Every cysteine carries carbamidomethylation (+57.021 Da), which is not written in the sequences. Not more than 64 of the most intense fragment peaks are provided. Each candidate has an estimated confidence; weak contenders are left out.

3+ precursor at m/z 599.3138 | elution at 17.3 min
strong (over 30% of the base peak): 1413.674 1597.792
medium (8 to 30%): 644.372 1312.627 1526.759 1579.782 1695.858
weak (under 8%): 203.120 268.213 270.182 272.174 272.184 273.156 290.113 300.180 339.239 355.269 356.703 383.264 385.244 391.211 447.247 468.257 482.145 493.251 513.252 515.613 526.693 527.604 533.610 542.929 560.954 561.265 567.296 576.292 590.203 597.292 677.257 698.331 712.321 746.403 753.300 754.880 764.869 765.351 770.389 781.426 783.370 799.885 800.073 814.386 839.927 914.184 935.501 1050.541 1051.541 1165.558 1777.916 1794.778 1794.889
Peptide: VVALTFDDGPHGTLTPR, high
Mods: none
Calculated monoisotopic mass: 1794.9264 Da
Error: -3.8 ppm
Intensity explained: 77%
Protein: Polysaccharide deacetylase (Amuc_1500, B2UL49)
Position in protein: 90-106
Organism: Akkermansia muciniphila
Observed mass: 1794.920 Da
Marked peaks:
272.174,y2 +PR
644.372,y6
781.426,y7 +H
935.501,y9 +GP
468.257,y9++
1050.541,y10 +D
1165.558,y11 +D
1312.627,y12 +F
1413.674,y13 +T
1526.759,y14 +L
1597.792,y15 +A
270.182,b3 +VVA
383.264,b4 +L
746.403,b7 +TFD
698.331,y13-H2O++
754.880,y14-H2O++
1579.782,y15-H2O
839.927,y16-H2O++
355.269,a4
385.244,internal VALT

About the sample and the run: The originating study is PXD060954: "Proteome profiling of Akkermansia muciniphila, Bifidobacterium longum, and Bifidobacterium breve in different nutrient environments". The biological material was derived from Akkermansia muciniphila ATCC BAA-835. Conditions of this sample: strain: ATCC BAA-835; treatment: monoculture; medium: BHI base medium; material: cell pellet; time: 24 h. Digested with trypsin. Data acquired on timsTOF Pro.